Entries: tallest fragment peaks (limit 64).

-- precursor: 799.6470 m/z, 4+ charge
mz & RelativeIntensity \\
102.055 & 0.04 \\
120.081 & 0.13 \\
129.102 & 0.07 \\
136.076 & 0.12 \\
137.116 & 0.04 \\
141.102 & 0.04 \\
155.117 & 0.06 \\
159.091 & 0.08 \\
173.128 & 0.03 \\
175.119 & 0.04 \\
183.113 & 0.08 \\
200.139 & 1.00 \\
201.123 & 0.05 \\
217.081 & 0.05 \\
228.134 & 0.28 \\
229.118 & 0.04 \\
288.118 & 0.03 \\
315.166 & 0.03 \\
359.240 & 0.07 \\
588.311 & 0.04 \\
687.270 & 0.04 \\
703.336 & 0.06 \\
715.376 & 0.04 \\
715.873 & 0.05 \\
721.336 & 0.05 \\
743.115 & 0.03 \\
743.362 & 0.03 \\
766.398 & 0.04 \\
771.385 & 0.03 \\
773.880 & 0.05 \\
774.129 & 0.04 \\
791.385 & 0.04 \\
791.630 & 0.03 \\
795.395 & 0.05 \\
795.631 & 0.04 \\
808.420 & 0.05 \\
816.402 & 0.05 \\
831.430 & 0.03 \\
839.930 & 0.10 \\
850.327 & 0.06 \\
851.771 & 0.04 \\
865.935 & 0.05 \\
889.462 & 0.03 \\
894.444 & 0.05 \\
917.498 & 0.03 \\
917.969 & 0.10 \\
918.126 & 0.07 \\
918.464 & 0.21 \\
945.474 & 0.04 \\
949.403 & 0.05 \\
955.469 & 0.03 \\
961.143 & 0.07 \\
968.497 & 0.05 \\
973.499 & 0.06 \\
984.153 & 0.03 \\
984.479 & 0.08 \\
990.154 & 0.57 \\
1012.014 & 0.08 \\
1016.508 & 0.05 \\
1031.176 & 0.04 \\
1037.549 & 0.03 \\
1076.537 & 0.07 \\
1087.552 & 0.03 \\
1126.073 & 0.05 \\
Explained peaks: 102.055 = imm(E); 136.076 = imm(Y); 159.091 = imm(W); 173.128 = internal-IS-CO; 175.119 = y1+; 183.113 = internal-IS-H2O; 200.139 = a2+; 201.123 = internal-IS; 217.081 = internal-SE; 228.134 = b2+; 229.118 = internal-DL; 288.118 = internal-SEA; 315.166 = b3+; 359.240 = y3+; 588.311 = y5+; 703.336 = y6+; 715.376 = y13++; 715.873 = y13++ M+1; 773.880 = b13-H2O++; 795.395 = precursor-NH3++++; 808.420 = y21+++; 816.402 = y15++; 831.430 = y7+; 865.935 = y16++; 894.444 = y23+++; 918.126 = y24+++; 918.464 = y24+++ M+1; 945.474 = y8+; 961.143 = y25+++; 973.499 = y18++; 990.154 = y26+++; 1016.508 = y9+; 1037.549 = y19++; 1087.552 = y10+
Peptide: NISEAEEWYKSKVSDLTQAANKN(deam)NDALR [fairly confident, 95%]
Modifications: deamidation on N23; Molecular formula: C136H215N39O50; Intensity explained: 70%; From protein: Desmin (DES, P17661); Location: 288-315; Organism: Homo sapiens; Stretches of unproven order: N1-I2, W8-Y9, S11-K12, S14-D15, L16-Q18, N24-D25, A26-L27

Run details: Species of origin: Homo sapiens. The protease used was trypsin. Acquired with HCD fragmentation.